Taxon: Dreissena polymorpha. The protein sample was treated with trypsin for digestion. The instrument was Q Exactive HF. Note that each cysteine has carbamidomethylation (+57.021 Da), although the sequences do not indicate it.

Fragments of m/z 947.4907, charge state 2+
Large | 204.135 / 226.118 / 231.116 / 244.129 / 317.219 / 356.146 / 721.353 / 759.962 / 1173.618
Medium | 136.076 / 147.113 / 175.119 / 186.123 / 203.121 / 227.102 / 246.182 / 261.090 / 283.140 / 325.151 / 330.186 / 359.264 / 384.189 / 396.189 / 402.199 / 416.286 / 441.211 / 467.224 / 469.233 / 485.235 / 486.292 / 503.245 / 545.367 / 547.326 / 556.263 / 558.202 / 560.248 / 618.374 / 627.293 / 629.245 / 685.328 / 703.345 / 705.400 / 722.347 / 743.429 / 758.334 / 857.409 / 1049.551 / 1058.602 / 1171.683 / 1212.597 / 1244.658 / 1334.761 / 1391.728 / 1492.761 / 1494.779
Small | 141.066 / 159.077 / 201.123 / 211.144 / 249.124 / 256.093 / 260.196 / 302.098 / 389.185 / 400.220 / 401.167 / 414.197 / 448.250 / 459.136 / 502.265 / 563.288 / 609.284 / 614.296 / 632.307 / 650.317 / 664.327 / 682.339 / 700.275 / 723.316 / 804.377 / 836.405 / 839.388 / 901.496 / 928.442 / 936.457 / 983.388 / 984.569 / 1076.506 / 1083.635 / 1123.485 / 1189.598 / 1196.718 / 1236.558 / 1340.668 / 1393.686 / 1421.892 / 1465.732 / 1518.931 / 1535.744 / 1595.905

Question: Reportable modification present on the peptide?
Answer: No modifications to list.

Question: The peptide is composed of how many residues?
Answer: Peptide length = 18 residues.

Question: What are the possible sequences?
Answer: GTDKTFAPEEISAMVLGK
Reliability: probable
Also possible: none

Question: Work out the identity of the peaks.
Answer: 1173.618: y11; 721.353: b7; 204.135: y2; 317.219: y3; 356.146: internal PEE; 147.113: y1; 469.233: internal PEEI; 1244.658: y12; 503.245: b5; 1391.728: y13; 1492.761: y14; 703.345: b7-H2O; 402.199: b4; 416.286: y4; 384.189: b4-H2O; 556.263: internal PEEIS; 485.235: b5-H2O; 547.326: y5; 186.123: y2-H2O; 705.400: y7; 632.307: b6-H2O; 650.317: b6; 141.066: b2-H2O; 389.185: internal SAMV; 159.077: b2; 256.093: b3-H2O

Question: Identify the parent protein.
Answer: Uncharacterized protein (DPMN_156142, A0A9D4FP92), residues 195 to 212.

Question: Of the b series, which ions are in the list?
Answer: b2, b4, b5, b6 and b7.

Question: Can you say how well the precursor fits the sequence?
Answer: We calculate m/z 947.4850, so the error is +6.1 ppm.

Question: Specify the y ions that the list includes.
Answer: y1, y2, y3, y4, y5, y7, y11, y12, y13 and y14.